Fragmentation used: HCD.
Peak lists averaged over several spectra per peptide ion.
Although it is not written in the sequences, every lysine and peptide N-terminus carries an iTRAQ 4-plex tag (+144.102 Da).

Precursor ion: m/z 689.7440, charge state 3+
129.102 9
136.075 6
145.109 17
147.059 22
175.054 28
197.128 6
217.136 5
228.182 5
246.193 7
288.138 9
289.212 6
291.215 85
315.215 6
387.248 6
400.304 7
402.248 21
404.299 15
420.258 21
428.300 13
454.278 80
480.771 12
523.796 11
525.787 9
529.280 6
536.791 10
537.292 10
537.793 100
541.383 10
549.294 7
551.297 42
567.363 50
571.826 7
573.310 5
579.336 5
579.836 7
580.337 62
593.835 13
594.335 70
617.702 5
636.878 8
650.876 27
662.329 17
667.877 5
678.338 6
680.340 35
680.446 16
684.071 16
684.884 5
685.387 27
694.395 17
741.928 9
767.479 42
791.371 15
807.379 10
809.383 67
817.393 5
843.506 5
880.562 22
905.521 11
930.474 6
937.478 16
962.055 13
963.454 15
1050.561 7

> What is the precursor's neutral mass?
The value is 2066.210 Da, the product of (m/z − 1.00728) and 3.

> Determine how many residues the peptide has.
14 residues.

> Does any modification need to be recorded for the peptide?
Negative.

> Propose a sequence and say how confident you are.
LSNNDKNILSLLYK [near certain, 99%]

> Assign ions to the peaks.
537.793 b7^2+; 291.215 y1; 454.278 y2; 594.335 b8^2+; 567.363 y3; 767.479 y5; 685.387 b10-18^2+; 650.876 b9^2+; 880.562 y6; 145.109 tag ion; 694.395 b10^2+; 684.071 parent-17^3+; 680.446 y4; 480.771 b6^2+; 905.521 y13^2+; 741.928 b11-18^2+; 529.280 b7-17^2+; 136.075 imm. Y; 387.248 internal-KN; 573.310 b4

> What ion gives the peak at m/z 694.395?
m/z 694.395 is identified as b10^2+, representing the first 10 residues (LSNNDKNILS), charge 2+.